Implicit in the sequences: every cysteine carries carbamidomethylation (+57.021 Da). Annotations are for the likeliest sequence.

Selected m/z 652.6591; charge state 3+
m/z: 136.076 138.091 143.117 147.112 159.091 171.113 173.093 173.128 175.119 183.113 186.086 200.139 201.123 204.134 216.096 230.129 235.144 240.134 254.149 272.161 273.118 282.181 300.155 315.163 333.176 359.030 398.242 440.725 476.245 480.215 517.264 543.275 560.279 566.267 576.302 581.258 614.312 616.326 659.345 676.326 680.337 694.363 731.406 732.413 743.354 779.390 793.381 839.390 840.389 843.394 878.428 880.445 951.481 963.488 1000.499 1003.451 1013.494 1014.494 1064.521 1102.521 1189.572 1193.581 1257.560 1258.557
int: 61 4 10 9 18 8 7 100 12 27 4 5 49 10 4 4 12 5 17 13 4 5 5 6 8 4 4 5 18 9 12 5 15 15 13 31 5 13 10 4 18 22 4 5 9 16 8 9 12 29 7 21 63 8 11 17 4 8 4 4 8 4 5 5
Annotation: none made
Match: no peptide assigned
Observed mass: 1954.955 Da

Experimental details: Proteins were cut into peptides with trypsin. Method used for fragmentation: HCD.